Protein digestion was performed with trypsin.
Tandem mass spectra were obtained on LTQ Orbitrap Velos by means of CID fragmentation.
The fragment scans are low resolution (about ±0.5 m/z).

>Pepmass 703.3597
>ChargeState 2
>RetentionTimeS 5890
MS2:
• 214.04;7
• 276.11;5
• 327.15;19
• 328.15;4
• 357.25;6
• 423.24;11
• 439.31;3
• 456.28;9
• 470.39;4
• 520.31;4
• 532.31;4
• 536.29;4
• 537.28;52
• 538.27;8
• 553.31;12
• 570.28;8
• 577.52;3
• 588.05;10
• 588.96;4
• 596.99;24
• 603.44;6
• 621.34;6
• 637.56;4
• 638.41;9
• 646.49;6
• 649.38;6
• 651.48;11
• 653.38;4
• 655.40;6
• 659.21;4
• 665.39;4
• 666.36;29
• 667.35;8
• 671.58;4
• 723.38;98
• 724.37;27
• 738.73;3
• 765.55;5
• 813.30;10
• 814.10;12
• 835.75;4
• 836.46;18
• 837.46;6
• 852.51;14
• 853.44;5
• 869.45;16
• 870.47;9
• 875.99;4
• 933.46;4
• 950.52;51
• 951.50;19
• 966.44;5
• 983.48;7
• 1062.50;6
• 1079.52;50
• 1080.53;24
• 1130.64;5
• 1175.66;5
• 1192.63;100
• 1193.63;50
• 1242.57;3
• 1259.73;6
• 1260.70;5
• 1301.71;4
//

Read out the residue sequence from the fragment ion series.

With a charge of 2+, the precursor at m/z 703.3597 amounts to 1404.705 Da as a neutral molecule.

For the y series, read from the C-terminus and start from water plus a proton (19.018):
y2 276.11: +257.09 = possibly A + W, or C(+57.02) + P, or E + K/Q, or R + T (order not shown)
y3 423.24: +147.13 = F
y4 537.28: +114.04 = N
y5 723.38: +186.10 = W
y6 836.46: +113.08 = L/I
y7 950.52: +114.06 = N
y8 1079.52: +129.00 = E
y9 1192.63: +113.11 = L/I
Step from the final y ion to the whole peptide (MH+): 213.08 = possibly G + R, or N + V (order not shown)

b series (read from the N-terminus; start 1.007, a proton):
b2 214.04: +213.03 = possibly G + R, or N + V (order not shown)
b3 327.15: +113.11 = L/I
b4 456.28: +129.13 = E
b5 570.28: +114.00 = N
b7 869.45: +299.17 = possibly L/I + W (order not shown)
b8 983.48: +114.03 = N
b9 1130.64: +147.16 = F
b10 1259.73: +129.09 = E
Step from the final b ion to the whole peptide (MH+ - H2O): 127.97 = K/Q

These singly charged ions give only part of the sequence: [gap 213.03]LENLWNFE(K/Q). Read L as L or I.

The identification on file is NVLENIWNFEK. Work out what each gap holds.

NV accounts for the 213.03 gap (calc. 213.111).
Calculated mass 1404.704 Da; observed 1404.705 Da.

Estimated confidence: 0.99
Peak identities: 1192.63 -> y9; 723.38 -> y5; 537.28 -> y4; 950.52 -> y7; 1079.52 -> y8; 1193.63 -> y9 isotope; 666.36 -> b6-NH3; 724.37 -> y5 isotope; 1080.53 -> y8 isotope; 596.99 -> y9++; 951.50 -> y7 isotope; 327.15 -> b3; 836.46 -> y6; 869.45 -> b7; 852.51 -> b7-NH3; 553.31 -> b5-NH3; 423.24 -> y3; 588.05 -> y9-H2O++; 870.47 -> b7 isotope; 456.28 -> b4; 667.35 -> b6-NH3 isotope; 570.28 -> b5; 538.27 -> y4 isotope; 214.04 -> b2; 983.48 -> b8; 655.40 -> a6; 837.46 -> y6 isotope; 646.49 -> y10++; 1062.50 -> y8-NH3; 1259.73 -> b10; 966.44 -> b8-NH3; 1260.70 -> b10 isotope; 1130.64 -> b9; 853.44 -> b7-NH3 isotope; 276.11 -> y2; 1175.66 -> y9-NH3; 520.31 -> y4-NH3; 933.46 -> y7-NH3; 665.39 -> b6-H2O; 439.31 -> b4-NH3; 1242.57 -> b10-NH3